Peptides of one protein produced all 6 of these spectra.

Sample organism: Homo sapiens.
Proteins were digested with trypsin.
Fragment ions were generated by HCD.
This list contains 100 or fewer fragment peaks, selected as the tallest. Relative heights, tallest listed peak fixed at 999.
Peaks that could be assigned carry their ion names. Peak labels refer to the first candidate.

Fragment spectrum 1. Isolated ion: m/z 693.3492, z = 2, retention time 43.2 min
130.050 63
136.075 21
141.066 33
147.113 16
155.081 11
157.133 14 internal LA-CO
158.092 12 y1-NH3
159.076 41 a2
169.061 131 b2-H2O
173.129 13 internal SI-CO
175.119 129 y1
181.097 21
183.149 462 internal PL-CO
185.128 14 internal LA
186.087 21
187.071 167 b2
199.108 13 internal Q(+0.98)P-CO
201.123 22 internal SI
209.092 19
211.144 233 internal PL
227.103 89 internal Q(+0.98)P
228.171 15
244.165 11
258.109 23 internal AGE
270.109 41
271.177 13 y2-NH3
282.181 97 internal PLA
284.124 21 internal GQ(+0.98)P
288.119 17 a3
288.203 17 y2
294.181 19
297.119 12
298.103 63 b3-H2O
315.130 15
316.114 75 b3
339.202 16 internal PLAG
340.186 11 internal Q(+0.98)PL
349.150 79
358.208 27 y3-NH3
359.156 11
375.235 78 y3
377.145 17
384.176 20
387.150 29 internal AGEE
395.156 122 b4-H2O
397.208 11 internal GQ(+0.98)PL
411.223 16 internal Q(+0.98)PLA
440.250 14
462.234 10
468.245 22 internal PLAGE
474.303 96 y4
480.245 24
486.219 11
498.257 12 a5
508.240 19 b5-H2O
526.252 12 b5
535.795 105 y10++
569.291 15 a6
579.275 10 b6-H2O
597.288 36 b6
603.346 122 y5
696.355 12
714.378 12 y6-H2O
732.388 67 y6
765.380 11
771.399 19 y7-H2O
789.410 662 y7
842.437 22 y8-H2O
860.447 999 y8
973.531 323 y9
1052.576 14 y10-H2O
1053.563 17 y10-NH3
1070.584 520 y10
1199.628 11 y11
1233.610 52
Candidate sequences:
1) EGQ(+0.98)PLAGEEVSIR (very strong)

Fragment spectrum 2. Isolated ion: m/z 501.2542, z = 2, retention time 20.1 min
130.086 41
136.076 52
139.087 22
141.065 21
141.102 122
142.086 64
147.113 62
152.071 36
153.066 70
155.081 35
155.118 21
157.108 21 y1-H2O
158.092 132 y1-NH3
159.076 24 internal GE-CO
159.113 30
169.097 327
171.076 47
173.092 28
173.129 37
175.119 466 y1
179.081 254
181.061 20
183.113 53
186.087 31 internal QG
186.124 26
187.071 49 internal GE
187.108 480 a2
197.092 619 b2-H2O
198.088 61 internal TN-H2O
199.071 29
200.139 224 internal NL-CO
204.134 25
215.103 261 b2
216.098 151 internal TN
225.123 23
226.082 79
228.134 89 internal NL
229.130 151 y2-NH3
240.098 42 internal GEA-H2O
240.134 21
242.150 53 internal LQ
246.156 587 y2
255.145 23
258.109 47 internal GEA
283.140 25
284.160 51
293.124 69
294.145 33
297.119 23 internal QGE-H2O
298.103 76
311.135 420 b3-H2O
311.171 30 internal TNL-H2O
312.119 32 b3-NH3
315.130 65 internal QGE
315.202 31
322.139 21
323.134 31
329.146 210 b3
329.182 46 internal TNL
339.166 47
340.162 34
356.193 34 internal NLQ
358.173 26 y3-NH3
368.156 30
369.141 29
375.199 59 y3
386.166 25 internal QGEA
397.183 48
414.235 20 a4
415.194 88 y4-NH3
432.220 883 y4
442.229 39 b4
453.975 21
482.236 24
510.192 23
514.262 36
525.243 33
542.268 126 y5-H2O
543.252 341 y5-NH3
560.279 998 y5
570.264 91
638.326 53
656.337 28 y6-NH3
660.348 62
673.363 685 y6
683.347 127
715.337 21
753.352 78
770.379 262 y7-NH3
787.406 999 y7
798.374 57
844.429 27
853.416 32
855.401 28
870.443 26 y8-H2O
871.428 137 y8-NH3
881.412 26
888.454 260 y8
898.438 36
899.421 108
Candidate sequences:
1) (+42.01)-ATNLQGEAR (very strong)

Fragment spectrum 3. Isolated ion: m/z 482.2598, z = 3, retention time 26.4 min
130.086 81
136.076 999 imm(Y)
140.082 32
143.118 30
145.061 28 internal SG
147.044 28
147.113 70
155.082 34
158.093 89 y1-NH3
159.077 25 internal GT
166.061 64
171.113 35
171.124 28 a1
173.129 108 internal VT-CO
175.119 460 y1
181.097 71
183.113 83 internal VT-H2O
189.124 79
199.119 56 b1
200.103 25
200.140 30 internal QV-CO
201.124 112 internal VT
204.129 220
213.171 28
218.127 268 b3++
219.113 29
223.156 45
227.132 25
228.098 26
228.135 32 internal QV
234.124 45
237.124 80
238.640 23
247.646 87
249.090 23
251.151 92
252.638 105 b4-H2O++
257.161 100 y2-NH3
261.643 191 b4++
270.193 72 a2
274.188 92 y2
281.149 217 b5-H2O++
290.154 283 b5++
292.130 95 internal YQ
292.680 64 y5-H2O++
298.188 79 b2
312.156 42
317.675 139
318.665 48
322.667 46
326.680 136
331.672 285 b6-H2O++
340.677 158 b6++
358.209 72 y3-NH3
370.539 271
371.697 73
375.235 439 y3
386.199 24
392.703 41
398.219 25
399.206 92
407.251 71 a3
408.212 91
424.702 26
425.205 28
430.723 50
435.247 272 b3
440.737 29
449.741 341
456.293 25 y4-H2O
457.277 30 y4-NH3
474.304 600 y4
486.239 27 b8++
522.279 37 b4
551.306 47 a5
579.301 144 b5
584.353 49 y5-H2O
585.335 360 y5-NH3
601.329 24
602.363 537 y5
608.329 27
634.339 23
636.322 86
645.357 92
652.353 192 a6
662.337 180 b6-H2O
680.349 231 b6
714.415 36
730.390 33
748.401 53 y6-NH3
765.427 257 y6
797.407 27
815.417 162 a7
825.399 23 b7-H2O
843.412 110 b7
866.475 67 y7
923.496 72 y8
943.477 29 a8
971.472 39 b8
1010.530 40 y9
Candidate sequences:
1) (+42.01)-RVHSGTYQVTVR (very strong)

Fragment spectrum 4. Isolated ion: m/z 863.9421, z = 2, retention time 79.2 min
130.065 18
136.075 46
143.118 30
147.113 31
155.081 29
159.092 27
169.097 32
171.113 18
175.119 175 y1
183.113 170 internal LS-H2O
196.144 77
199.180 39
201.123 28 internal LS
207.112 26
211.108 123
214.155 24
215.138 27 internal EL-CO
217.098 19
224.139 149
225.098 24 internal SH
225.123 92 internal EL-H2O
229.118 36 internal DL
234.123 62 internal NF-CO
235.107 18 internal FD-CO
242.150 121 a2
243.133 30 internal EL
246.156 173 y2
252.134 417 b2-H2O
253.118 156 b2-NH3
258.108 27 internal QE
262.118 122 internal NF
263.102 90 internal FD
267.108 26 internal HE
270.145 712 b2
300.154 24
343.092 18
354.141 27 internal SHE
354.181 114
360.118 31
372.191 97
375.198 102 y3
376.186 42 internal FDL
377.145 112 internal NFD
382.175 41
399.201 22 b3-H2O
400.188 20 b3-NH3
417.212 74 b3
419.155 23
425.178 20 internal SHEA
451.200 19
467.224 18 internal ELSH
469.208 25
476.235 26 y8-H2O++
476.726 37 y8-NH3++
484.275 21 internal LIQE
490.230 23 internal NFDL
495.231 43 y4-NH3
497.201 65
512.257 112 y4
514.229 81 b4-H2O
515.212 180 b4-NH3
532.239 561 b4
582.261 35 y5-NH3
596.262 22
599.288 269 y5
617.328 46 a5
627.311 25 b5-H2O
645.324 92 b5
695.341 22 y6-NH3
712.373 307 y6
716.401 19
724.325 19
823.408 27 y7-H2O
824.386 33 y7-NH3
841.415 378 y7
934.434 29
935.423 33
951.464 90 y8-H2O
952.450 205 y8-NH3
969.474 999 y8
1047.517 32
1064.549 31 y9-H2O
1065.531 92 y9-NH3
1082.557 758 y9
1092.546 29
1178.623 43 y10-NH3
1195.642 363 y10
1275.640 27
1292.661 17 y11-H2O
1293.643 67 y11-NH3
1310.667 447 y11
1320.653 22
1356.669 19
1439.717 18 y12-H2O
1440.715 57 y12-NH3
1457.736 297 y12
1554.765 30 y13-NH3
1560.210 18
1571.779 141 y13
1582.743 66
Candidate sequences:
1) (+42.01)-LNFDLIQELSHEAR (very strong)

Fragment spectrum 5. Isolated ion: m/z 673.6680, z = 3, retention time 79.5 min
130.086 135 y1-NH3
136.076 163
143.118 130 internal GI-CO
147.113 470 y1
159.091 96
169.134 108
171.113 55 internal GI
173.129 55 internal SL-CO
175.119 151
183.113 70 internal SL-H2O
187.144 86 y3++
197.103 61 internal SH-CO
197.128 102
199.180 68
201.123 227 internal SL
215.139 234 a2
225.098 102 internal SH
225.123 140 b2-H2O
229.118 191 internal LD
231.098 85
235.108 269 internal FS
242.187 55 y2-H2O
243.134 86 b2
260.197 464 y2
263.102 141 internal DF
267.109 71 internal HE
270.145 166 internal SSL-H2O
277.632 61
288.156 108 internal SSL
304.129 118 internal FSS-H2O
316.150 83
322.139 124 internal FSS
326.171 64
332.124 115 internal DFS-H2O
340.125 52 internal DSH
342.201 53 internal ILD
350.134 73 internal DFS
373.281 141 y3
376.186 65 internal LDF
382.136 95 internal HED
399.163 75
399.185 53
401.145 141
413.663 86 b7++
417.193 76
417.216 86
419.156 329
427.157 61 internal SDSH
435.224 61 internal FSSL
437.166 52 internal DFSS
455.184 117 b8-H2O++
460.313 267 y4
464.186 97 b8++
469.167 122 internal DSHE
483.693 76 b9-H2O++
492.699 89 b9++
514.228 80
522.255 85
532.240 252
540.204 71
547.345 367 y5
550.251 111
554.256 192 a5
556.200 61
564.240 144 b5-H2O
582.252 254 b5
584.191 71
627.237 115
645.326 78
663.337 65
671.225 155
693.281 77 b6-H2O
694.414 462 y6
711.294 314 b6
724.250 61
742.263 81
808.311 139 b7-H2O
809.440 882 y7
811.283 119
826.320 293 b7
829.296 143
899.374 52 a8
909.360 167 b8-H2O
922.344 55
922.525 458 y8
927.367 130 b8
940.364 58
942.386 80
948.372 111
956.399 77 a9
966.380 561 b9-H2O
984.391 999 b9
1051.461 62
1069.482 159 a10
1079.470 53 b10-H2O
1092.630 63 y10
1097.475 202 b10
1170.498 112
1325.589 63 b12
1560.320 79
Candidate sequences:
1) (+42.01)-ISDSHEDTGILDFSSLLK (very strong)

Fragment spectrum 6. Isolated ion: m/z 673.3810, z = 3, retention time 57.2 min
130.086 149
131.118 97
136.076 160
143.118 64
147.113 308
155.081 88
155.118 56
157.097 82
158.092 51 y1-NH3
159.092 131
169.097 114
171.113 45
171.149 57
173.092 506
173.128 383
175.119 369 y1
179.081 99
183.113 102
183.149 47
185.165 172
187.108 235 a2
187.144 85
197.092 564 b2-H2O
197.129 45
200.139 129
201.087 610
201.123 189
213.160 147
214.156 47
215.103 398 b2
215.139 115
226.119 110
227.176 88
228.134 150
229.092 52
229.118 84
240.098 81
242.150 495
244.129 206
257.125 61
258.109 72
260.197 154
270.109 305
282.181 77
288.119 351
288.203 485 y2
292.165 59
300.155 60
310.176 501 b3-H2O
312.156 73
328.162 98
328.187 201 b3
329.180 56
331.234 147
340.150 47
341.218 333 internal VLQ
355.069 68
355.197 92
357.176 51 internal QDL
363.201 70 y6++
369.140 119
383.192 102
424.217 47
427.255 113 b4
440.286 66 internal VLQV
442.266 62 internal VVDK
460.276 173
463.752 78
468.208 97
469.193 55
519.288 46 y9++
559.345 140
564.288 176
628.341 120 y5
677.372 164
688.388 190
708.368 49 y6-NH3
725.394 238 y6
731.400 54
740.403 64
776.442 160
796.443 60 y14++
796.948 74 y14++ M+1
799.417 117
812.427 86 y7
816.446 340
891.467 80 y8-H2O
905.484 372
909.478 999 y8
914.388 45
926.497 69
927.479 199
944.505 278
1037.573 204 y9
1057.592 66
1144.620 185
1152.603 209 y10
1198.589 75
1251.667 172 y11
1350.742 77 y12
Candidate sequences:
1) (+42.01)-ATLVLQVVDKPSPPQDLR (very strong)

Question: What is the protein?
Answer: Myosin-binding protein C, cardiac-type (MYBPC3, Q14896).

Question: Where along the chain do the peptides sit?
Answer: ISDSHEDTGILDFSSLLK (283-300), LNFDLIQELSHEAR (821-834), EGQPLAGEEVSIR (1010-1022), RVHSGTYQVTVR (1037-1048), ATLVLQVVDKPSPPQDLR (1056-1073), ATNLQGEAR (1255-1263).

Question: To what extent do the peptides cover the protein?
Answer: 84 of the 1274 residues, or 7%.